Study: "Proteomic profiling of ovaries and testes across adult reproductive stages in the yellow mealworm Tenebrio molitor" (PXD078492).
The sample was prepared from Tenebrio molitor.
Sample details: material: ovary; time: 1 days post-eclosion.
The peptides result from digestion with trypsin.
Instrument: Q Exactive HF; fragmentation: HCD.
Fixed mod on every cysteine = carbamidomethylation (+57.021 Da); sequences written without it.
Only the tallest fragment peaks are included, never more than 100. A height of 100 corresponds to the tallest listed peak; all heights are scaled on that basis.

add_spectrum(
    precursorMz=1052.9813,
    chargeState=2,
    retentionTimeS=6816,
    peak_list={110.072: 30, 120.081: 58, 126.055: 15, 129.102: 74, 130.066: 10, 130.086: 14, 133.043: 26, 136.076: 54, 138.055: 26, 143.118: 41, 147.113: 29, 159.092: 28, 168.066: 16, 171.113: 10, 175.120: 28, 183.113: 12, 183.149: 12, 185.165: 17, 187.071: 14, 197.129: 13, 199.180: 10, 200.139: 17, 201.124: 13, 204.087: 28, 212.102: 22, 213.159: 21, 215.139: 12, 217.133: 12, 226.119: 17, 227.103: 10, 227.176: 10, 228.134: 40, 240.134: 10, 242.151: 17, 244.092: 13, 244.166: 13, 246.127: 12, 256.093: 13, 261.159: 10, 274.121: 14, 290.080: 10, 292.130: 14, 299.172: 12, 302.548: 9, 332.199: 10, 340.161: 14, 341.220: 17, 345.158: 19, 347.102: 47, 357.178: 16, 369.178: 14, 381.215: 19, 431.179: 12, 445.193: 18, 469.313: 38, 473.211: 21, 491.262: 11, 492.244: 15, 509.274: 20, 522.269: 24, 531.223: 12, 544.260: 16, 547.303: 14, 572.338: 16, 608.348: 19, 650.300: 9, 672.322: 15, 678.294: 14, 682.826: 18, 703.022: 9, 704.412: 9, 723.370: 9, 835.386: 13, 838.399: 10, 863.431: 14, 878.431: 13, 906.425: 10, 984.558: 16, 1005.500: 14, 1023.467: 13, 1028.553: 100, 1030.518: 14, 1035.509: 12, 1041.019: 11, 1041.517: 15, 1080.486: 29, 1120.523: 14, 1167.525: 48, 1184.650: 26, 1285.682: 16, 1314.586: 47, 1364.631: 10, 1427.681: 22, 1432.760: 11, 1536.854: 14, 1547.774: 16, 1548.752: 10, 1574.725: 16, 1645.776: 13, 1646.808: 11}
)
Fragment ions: {"129.102": "y1-H2O+", "120.081": "F immonium", "1167.525": "y11+", "347.102": "b3+", "1314.586": "y12+", "147.113": "y1+", "1080.486": "y10+", "133.043": "C(cam) immonium", "522.269": "y4+", "1427.681": "y13+", "345.158": "internal CIA", "1574.725": "y14+", "863.431": "y8+", "678.294": "b6+", "292.130": "internal FSG", "130.086": "y1-NH3+", "187.071": "b2+", "1023.467": "y9+", "1645.776": "y15+", "531.223": "b5+", "332.199": "internal IAF", "650.300": "a6+"}
Candidates, best first:
#1 GECIAFLFSGCGGNLNNFK	near certain, 99%
Modifications: only the fixed ones; Elemental formula: C92H137N25O28S2; Precursor error: -1.2 ppm; Share of listed intensity explained: 30%; Protein: Papilin (GEV33_013109, A0A8J6H7X7); Protein positions: 2717-2735; Organism: Tenebrio molitor; Observed mass: 2103.948 Da; Stretches of unproven order: G1-E2, G12-L15, N16-F18